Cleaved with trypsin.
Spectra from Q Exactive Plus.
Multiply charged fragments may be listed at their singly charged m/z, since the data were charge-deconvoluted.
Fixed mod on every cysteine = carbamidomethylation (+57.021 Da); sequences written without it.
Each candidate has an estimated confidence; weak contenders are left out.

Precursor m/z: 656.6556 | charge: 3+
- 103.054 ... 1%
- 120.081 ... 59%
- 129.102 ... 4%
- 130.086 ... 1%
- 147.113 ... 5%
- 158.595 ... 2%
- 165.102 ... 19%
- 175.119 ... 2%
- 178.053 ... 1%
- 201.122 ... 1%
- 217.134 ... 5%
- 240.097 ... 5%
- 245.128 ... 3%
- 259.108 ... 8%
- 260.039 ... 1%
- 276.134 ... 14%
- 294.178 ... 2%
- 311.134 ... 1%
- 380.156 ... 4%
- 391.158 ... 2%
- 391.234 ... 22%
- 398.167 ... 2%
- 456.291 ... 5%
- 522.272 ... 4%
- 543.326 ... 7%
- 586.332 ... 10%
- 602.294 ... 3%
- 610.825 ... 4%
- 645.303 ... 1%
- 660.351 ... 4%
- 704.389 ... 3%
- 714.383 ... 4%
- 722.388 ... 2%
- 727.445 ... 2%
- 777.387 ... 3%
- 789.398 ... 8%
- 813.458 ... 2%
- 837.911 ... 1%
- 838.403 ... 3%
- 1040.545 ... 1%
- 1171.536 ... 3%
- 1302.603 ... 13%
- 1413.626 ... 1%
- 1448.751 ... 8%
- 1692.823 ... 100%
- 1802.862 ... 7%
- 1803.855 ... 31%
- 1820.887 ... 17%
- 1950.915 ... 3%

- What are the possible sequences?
  FQDEEVQRDVSIMPFK
How sure: 99%

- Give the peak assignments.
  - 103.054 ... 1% none
- 120.081 ... 59% Imm-F
- 129.102 ... 4% y1-H2O
- 130.086 ... 1% y1-NH3
- 147.113 ... 5% y1
- 158.595 ... 2% none
- 165.102 ... 19% none
- 175.119 ... 2% none
- 178.053 ... 1% none
- 201.122 ... 1% internal SI
- 217.134 ... 5% internal PF-CO
- 240.097 ... 5% none
- 245.128 ... 3% internal PF
- 259.108 ... 8% b2-NH3
- 260.039 ... 1% none
- 276.134 ... 14% b2
- 294.178 ... 2% y2
- 311.134 ... 1% none
- 380.156 ... 4% none
- 391.158 ... 2% b3
- 391.234 ... 22% y3
- 398.167 ... 2% none
- 456.291 ... 5% none
- 522.272 ... 4% y4
- 543.326 ... 7% none
- 586.332 ... 10% none
- 602.294 ... 3% none
- 610.825 ... 4% y10++
- 645.303 ... 1% none
- 660.351 ... 4% y11++
- 704.389 ... 3% y6-H2O
- 714.383 ... 4% none
- 722.388 ... 2% y6
- 727.445 ... 2% none
- 777.387 ... 3% none
- 789.398 ... 8% y13++
- 813.458 ... 2% none
- 837.911 ... 1% y14-H2O++
- 838.403 ... 3% y14-NH3++
- 1040.545 ... 1% none
- 1171.536 ... 3% none
- 1302.603 ... 13% none
- 1413.626 ... 1% none
- 1448.751 ... 8% y12
- 1692.823 ... 100% y14
- 1802.862 ... 7% y15-H2O
- 1803.855 ... 31% b15-H2O
- 1820.887 ... 17% y15
- 1950.915 ... 3% none

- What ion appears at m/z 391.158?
  m/z 391.158 represents b3, namely the first 3 residues (FQD), charge 1+.

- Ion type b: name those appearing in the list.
  b2 and b3.

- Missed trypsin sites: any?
  1: after R8.